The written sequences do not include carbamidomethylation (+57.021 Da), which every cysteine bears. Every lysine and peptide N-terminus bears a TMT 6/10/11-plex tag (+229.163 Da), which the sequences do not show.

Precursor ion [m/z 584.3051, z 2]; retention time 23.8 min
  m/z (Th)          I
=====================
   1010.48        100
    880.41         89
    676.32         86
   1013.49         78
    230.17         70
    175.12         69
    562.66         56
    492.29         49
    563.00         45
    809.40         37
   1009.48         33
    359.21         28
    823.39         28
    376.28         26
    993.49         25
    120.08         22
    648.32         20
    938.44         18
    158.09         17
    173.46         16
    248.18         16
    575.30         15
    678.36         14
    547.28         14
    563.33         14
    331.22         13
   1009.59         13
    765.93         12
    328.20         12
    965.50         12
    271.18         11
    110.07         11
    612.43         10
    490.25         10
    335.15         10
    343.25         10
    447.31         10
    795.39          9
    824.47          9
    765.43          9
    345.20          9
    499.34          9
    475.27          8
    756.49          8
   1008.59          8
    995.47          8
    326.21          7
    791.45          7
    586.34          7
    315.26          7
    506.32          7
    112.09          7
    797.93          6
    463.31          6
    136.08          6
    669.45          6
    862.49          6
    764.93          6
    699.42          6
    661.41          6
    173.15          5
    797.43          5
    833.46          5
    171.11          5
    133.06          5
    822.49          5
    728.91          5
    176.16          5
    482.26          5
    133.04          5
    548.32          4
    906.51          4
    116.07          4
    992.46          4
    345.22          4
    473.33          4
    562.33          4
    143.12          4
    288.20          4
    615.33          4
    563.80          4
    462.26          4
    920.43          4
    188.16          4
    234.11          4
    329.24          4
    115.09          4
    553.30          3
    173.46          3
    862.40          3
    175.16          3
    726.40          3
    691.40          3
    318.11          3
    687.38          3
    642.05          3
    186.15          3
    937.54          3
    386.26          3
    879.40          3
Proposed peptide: EMGEFGLR, probability 99%
Monoisotopic mass: 1166.5957 Da | Intensity explained: 47% | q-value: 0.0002 | Protein: Retinal dehydrogenase 2 (ALDH1A2, O94788) | Protein's organism: Homo sapiens | Observed mass: 1166.596 Da | Order not fixed by the main ion series: none
Fragment ions: {"175.12": "y1", "288.20": "y2", "345.22": "y3", "492.29": "y4", "678.36": "y6", "809.40": "y7", "359.21": "b1", "490.25": "b2", "547.28": "b3", "676.32": "b4", "823.39": "b5", "880.41": "b6", "993.49": "b7", "158.09": "y1-NH3", "271.18": "y2-NH3", "328.20": "y3-NH3", "475.27": "y4-NH3", "862.40": "b6-H2O", "331.22": "a1", "462.26": "a2", "648.32": "a4", "795.39": "a5", "965.50": "a7", "575.30": "p-H2O²⁺", "318.11": "int. MGE", "112.09": "Imm-R-NH3", "120.08": "Imm-F", "230.17": "cleaved tag"}

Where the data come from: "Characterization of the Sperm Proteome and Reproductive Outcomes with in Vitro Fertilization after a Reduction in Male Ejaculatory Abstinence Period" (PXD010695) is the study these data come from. The biological source of the sample is Homo sapiens. Sample details: material: sperm from semen; clinical group: normal. Proteolysis was carried out with trypsin. Spectra were acquired by HCD fragmentation; the instrument was Orbitrap Fusion.